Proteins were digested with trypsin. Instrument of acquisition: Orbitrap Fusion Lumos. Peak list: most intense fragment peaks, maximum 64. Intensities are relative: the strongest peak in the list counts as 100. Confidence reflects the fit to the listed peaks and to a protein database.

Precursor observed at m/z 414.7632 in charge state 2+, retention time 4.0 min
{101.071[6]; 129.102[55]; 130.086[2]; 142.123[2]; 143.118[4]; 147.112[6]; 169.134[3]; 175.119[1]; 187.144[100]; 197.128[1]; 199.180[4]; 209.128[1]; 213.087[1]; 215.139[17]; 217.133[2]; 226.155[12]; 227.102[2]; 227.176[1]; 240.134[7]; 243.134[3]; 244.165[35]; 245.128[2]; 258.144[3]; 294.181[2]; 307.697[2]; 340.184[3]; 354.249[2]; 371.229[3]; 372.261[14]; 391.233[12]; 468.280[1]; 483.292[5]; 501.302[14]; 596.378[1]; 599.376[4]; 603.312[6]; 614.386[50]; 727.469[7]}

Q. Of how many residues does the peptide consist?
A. Number of residues: 7.

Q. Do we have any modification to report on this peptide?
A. No, none to report.

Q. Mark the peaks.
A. 147.112 y1, 244.165 y2, 372.261 y3, 501.302 y4, 614.386 y5, 307.697 y5²⁺, 727.469 y6, 215.139 b2, 129.102 y1-H2O, 130.086 y1-NH3, 226.155 y2-H2O, 354.249 y3-H2O, 483.292 y4-H2O, 596.378 y5-H2O, 197.128 b2-H2O, 187.144 a2, 199.180 internal-LL-CO, 227.176 internal-LL, 240.134 internal-EK-H2O, 243.134 internal-LE, 258.144 internal-EK, 371.229 internal-LEK, 468.280 internal-LEKP

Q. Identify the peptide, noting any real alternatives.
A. TLLEKPK, 99%

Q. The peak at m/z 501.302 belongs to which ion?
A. m/z 501.302 is identified as y4, representing the last 4 residues (EKPK), charge 1+.

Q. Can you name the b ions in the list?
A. b2.

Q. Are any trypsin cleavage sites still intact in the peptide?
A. There are none.